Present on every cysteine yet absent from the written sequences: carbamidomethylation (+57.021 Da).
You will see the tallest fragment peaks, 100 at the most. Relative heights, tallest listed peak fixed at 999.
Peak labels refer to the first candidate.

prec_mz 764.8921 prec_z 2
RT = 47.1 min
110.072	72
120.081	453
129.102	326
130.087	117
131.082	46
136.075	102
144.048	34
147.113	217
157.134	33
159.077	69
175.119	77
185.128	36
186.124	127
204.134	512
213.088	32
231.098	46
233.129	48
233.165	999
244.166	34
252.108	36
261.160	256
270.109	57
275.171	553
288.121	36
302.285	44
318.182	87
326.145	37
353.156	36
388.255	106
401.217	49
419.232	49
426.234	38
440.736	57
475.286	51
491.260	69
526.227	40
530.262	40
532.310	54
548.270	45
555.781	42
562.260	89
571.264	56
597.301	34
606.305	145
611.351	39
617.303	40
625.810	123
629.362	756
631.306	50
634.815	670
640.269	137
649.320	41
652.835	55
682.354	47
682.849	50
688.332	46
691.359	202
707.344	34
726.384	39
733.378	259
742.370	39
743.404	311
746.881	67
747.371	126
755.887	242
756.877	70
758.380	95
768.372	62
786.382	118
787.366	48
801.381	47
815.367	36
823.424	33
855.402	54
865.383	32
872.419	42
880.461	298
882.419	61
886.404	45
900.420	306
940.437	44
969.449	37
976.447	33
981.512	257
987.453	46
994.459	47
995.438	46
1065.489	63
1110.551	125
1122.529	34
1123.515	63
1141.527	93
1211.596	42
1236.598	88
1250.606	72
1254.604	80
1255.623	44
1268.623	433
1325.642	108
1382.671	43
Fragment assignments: 147.11 = y1 +K; 204.13 = y2 +G; 275.17 = y3 +A; 388.26 = y4 +I; 475.29 = y5 +S; 532.31 = y6 +G; 629.36 = y7 +P; 743.40 = y8 +N; 880.46 = y9 +H; 440.74 = y9^2; 981.51 = y10 +T; 491.26 = y10^2; 1110.55 = y11 +E; 555.78 = y11^2; 1211.60 = y12 +T; 606.31 = y12^2; 1268.62 = y13 +G; 634.82 = y13^2; 691.36 = y14^2 +I; 261.16 = b2 +FI; 318.18 = b3 +G; 419.23 = b4 +T; 548.27 = b5 +E; 649.32 = b6 +T; 786.38 = b7 +H; 900.42 = b8 +N; 1141.53 = b11 +PGS; 571.26 = b11^2; 1254.60 = b12 +I; 1325.64 = b13 +A; 1382.67 = b14 +G; 129.10 = y1-H2O; 130.09 = y1-NH3; 186.12 = y2-H2O; 611.35 = y7-H2O; 726.38 = y8-NH3; 597.30 = y12-H2O^2; 1250.61 = y13-H2O; 625.81 = y13-H2O^2; 682.35 = y14-H2O^2; 682.85 = y14-NH3^2; 401.22 = b4-H2O; 530.26 = b5-H2O; 631.31 = b6-H2O; 768.37 = b7-H2O; 882.42 = b8-H2O; 1123.52 = b11-H2O; 562.26 = b11-H2O^2; 1236.60 = b12-H2O; 233.17 = a2; 758.38 = a7; 755.89 = parent-H2O^2; 131.08 = internal GT-CO; 157.13 = internal IA-CO; 159.08 = internal GT; 185.13 = internal IA; 213.09 = internal TE-H2O; 231.10 = internal TE; 252.11 = internal HN; 270.11 = internal GTE-H2O; 288.12 = internal GTE; 353.16 = internal THN; 426.23 = internal PGSIA; 110.07 = immonium H; 120.08 = immonium F
Ranking:
* FIGTETHNPGSIAGK - 0.99
Mods: none
Formula: C67H105N19O22
Theoretical neutral mass: 1527.7682 Da
Precursor mass error: +1.0 ppm
Cleavages seen: 14 of 14
Precursor neutral mass: 1527.770 Da
Cleavage: one end was not made by the enzyme

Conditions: The sample analysed here came from Ectocarpus siliculosus. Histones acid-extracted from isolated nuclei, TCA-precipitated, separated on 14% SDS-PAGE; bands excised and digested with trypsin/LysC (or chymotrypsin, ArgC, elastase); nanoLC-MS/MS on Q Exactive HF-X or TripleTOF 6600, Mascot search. Experimental condition: strain: Ec32; material: histones from isolated nuclei; extract: acid-extracted histones, SDS-PAGE gel band, protease digest. Protease for the digest: trypsin. Data were collected with HCD fragmentation on Q Exactive HF-X.